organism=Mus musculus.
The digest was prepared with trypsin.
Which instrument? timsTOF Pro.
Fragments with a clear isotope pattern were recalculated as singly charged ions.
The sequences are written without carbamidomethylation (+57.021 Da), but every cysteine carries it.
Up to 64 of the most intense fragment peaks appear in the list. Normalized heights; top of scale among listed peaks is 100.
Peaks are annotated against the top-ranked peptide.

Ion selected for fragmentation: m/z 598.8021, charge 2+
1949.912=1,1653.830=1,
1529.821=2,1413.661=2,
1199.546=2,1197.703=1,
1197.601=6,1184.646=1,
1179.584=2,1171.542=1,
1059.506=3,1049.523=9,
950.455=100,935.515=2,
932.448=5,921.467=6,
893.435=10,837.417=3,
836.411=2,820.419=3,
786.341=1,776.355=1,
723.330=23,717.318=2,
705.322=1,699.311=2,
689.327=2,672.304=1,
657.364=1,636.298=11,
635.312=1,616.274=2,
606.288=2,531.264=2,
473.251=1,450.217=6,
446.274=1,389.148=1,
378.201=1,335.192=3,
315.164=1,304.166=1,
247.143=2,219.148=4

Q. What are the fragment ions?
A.
- 335.192: y3 +TSK
- 450.217: y4 +D
- 636.298: y5 +W
- 723.330: y6 +S
- 836.411: y7 +L
- 893.435: y8 +G
- 950.455: y9 +G
- 1049.523: y10 +V
- 247.143: b2 +FV
- 304.166: b3 +G
- 705.322: y6-18
- 932.448: y9-18
- 219.148: a2
- 315.164: internal-GGLS

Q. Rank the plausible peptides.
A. FVGGLSWDTSK [99%]